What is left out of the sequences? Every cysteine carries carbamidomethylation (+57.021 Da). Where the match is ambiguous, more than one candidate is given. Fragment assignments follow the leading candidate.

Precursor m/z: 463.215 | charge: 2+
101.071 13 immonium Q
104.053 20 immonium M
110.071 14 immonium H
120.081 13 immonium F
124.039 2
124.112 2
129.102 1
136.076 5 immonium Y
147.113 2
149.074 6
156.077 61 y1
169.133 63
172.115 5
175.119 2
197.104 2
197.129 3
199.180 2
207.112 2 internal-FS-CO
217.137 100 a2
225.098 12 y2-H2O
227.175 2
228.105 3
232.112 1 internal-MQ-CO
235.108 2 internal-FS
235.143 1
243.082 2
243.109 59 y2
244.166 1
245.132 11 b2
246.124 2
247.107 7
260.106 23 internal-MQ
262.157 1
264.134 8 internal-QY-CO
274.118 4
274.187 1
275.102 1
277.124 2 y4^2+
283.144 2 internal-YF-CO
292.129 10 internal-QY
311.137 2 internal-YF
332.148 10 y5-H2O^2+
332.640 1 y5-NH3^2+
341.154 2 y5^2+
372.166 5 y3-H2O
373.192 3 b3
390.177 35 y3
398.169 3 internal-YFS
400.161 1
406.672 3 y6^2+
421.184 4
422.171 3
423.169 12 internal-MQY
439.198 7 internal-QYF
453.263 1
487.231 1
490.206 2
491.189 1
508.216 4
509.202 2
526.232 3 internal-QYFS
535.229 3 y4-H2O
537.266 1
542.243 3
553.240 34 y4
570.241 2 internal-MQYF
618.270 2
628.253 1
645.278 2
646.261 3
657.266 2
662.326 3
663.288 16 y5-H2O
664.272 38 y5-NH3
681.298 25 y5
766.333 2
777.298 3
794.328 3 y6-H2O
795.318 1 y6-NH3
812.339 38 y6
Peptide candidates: {"IMQYFSH": "99%"}
Chemical formula: C43H60N10O11S
Species: Homo sapiens
Precursor neutral mass: 924.415 Da

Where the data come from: Derived from Homo sapiens. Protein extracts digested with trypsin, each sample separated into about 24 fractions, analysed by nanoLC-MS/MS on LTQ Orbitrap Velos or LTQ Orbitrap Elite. Precursor fragmentation: HCD.